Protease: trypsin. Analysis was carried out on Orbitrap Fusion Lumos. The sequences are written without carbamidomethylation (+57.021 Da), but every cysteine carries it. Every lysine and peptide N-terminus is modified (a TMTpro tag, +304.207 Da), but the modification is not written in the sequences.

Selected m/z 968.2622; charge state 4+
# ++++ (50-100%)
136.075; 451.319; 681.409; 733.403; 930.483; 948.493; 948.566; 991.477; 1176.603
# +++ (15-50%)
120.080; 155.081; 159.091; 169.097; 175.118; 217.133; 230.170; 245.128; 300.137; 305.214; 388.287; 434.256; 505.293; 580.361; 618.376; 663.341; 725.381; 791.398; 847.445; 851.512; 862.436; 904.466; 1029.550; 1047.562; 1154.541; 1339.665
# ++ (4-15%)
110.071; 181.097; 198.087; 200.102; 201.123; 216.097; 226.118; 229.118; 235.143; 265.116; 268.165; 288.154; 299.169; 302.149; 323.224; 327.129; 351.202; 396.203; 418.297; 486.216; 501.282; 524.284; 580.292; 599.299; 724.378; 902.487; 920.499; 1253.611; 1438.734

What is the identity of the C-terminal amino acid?
Lysine [K].

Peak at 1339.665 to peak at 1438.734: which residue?
Gap: 99.069 | Match: valine (V) | Residue mass: 99.068

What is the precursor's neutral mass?
Multiplying (m/z − 1.00728) by 4 gives a neutral mass of 3869.020 Da.

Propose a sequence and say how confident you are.
1. EALDNTVEYVAQNTPAMWLVGPFAPGITEK - secure, 99%

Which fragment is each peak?
120.080 [immonium F], 136.075 [immonium Y], 155.081 [int. GP], 159.091 [immonium W], 169.097 [int. PA], 198.087 [int. NT-H2O], 200.102 [int. AQ], 201.123 [int. TV], 216.097 [int. NT], 217.133 [int. PF-CO], 226.118 [int. APG], 229.118 [int. LD], 245.128 [int. PF], 268.165 [int. PGI], 299.169 [int. VAQ], 300.137 [int. PAM], 302.149 [int. GPF], 305.214 [tag ion], 434.256 [b1], 451.319 [y1], 486.216 [int. PAMW], 505.293 [b2], 580.361 [y2], 599.299 [int. PAMWL], 618.376 [b3], 681.409 [y3], 733.403 [b4], 847.445 [b5], 851.512 [y5], 920.499 [a6], 930.483 [b6-H2O], 948.493 [b6], 948.566 [y6], 1029.550 [b7-H2O], 1047.562 [b7], 1176.603 [b8], 1339.665 [b9], 1438.734 [b10]

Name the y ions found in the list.
y1, y2, y3, y5 and y6.